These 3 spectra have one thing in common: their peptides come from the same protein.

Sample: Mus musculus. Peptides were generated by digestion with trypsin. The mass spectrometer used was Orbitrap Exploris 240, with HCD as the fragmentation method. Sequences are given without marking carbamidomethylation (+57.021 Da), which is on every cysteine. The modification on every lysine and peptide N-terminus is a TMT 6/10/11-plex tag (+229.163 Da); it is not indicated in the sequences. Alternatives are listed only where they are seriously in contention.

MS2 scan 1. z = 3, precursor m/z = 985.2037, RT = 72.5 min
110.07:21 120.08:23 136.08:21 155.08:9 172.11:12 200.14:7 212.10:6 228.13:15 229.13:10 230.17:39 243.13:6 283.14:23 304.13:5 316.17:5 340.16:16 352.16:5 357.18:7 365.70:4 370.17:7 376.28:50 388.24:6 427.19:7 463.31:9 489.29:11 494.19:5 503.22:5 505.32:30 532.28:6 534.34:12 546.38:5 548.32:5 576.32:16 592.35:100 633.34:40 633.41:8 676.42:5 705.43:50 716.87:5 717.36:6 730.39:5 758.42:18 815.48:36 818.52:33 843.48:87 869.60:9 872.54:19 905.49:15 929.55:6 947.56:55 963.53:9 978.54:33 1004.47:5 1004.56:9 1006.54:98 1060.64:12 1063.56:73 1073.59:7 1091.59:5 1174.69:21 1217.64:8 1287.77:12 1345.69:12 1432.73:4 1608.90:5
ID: GTTSGPLYGPGQSSFLNIELISEK (99%)
Marked peaks: 120.08 -> immonium F, 136.08 -> immonium Y, 155.08 -> int(GP), 200.14 -> int(LN-CO), 212.10 -> int(GPG), 228.13 -> int(LN), 230.17 -> intact tag, 243.13 -> int(IE), 283.14 -> int(PGQ), 340.16 -> int(GPGQ), 357.18 -> int(NIE), 370.17 -> int(PGQS), 376.28 -> y1, 388.24 -> b2, 489.29 -> b3, 505.32 -> y2, 548.32 -> a4, 576.32 -> b4, 592.35 -> y3, 633.34 -> b5, 705.43 -> y4, 730.39 -> b6, 815.48 -> a7, 818.52 -> y5, 843.48 -> b7, 929.55 -> y6-H2O, 947.56 -> y6, 978.54 -> a8, 1006.54 -> b8, 1060.64 -> y7, 1063.56 -> b9, 1174.69 -> y8, 1217.64 -> b11, 1287.77 -> y9, 1345.69 -> b12, 1432.73 -> b13, 1608.90 -> y12

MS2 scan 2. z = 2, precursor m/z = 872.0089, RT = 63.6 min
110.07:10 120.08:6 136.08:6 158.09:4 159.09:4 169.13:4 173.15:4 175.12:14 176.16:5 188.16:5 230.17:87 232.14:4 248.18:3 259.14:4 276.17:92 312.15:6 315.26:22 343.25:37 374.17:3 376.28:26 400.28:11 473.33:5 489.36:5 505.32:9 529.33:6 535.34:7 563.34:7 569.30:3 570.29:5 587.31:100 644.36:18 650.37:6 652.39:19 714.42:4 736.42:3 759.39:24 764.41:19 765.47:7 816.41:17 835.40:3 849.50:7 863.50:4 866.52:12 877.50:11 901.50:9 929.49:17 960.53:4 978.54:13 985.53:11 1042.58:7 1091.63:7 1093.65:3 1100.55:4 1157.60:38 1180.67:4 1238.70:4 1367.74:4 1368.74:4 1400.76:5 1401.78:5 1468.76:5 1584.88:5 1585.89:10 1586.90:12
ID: LGYSNITIFEK (99%)
Marked peaks: 120.08 -> immonium F, 136.08 -> immonium Y, 230.17 -> intact tag, 315.26 -> a1, 343.25 -> b1, 376.28 -> y1, 400.28 -> b2, 505.32 -> y2, 535.34 -> a3, 563.34 -> b3, 650.37 -> b4, 652.39 -> y3, 736.42 -> a5, 764.41 -> b5, 765.47 -> y4, 849.50 -> a6, 863.50 -> precursor-NH3++, 866.52 -> y5, 877.50 -> b6, 960.53 -> b7-H2O, 978.54 -> b7, 1091.63 -> b8, 1093.65 -> y7, 1180.67 -> y8, 1238.70 -> b9, 1367.74 -> b10, 1368.74 -> b10 isotope, 1400.76 -> y10
Probably co-isolated: LWDDGIIDPVDTR (2+), giving 175.12 -> y1, 276.17 -> y2, 529.33 -> b2, 587.31 -> y5, 644.36 -> b3, 759.39 -> b4, 816.41 -> b5, 929.49 -> b6, 985.53 -> y9, 1042.58 -> b7, 1100.55 -> y10, 1157.60 -> b8, 1468.76 -> b11

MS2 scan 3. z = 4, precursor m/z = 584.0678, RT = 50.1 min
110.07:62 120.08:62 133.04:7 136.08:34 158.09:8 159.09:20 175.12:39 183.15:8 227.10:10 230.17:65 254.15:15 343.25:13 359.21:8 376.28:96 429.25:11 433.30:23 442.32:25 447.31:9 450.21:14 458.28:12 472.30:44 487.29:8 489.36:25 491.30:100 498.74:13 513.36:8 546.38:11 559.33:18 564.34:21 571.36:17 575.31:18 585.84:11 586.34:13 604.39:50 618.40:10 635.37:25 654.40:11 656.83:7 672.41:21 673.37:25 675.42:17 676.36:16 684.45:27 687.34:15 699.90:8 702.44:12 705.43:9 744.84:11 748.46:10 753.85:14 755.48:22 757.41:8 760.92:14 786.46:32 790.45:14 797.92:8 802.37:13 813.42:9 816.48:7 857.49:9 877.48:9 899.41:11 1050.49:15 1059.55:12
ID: LESNFDDIKHTTLGER (99%)
Marked peaks: 110.07 -> immonium H, 120.08 -> immonium F, 158.09 -> y1-NH3, 175.12 -> y1, 230.17 -> intact tag, 343.25 -> b1, 472.30 -> b2, 559.33 -> b3, 575.31 -> y5, 585.84 -> y8++, 586.34 -> y8++ isotope, 673.37 -> b4, 676.36 -> y6, 699.90 -> y10++, 757.41 -> y11++, 760.92 -> b9++, 813.42 -> y7, 1050.49 -> b7

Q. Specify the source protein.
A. Dihydropyrimidine dehydrogenase [NADP(+)] (Dpyd, Q8CHR6).

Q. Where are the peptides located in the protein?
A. LESNFDDIKHTTLGER (55-70), LGYSNITIFEK (209-219), GTTSGPLYGPGQSSFLNIELISEK (593-616).

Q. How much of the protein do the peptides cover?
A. Of 1025 residues, they cover 51 (5%).